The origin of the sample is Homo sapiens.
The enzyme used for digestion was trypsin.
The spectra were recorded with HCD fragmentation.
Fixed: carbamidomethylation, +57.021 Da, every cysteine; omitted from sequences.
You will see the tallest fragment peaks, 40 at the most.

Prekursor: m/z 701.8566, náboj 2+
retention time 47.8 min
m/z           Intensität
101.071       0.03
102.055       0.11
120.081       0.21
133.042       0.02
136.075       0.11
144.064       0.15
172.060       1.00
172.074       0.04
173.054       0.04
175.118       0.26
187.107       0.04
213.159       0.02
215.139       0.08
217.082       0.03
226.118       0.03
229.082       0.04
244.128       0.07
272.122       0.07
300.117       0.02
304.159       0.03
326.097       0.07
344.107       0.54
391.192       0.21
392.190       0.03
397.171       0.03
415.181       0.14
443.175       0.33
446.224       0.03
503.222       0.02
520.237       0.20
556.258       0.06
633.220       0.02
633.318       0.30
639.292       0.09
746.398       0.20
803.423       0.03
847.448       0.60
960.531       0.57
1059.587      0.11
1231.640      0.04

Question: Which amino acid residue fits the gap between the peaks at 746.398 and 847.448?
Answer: The gap equals 101.050 and corresponds to threonine (T), which has a residue mass of 101.048.

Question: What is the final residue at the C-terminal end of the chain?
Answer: Arginine (R).

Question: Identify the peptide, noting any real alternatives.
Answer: (+42.01)-EGDVLTLLESER
Chance of being right: 99%

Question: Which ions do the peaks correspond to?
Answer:
  102.055 immonium E
  144.064 a1
  172.060 b1
  173.054 internal GD
  175.118 y1
  213.159 internal VL
  215.139 internal LT
  217.082 internal ES
  229.082 b2
  272.122 internal GDV
  304.159 y2
  326.097 b3-H2O
  344.107 b3
  391.192 y3
  415.181 a4
  443.175 b4
  520.237 y4
  556.258 b5
  633.318 y5
  639.292 b6-H2O
  746.398 y6
  847.448 y7
  960.531 y8
  1231.640 y11

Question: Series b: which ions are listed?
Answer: b1, b2, b3, b4 and b5.

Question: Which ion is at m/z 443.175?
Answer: m/z 443.175 = b4; the first 4 residues (EGDV), charge 1+.

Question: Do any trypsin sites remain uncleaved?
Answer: No, none.